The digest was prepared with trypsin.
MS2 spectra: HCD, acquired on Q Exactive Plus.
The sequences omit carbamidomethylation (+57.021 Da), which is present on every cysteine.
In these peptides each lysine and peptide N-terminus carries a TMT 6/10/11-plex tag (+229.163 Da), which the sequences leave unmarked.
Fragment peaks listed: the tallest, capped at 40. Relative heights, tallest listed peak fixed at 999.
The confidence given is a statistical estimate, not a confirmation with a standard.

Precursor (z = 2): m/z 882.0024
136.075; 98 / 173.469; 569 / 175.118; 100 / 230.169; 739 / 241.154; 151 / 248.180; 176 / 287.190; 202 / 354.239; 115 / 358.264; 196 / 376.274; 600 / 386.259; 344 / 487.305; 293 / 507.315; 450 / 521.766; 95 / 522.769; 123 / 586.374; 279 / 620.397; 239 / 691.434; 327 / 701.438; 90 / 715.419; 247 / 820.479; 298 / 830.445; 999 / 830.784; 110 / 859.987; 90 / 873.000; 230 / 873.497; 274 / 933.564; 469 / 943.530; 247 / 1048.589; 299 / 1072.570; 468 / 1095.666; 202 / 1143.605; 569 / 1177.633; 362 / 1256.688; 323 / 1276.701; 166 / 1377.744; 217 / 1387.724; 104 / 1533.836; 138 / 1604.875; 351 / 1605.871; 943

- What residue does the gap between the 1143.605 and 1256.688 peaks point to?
  The residue mass of leucine or isoleucine (L/I) is 113.084, which matches the gap of 113.083.

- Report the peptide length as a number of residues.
  Its length is 12 residues.

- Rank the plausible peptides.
  1) GVTVEDIEAIMK | 99%

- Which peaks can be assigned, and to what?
  376.27 [y1], 507.32 [y2], 620.40 [y3], 691.43 [y4], 820.48 [y5], 933.56 [y6], 1048.59 [y7], 1177.63 [y8], 1276.70 [y9], 1377.74 [y10], 287.19 [b1], 386.26 [b2], 487.31 [b3], 586.37 [b4], 715.42 [b5], 830.45 [b6], 943.53 [b7], 1072.57 [b8], 1143.61 [b9], 1256.69 [b10], 1387.72 [b11], 358.26 [a2], 873.00 [precursor-H2O++], 873.50 [precursor-NH3++], 230.17 [intact tag]

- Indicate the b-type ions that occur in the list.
  b1, b2, b3, b4, b5, b6, b7, b8, b9, b10 and b11.

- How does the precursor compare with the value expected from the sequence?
  theoretical_mz=882.0049; error=-2.8 ppm.

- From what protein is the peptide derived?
  Glutamate dehydrogenase (CTHT_0027970, G0S7F6, Chaetomium thermophilum), residues 262 to 273.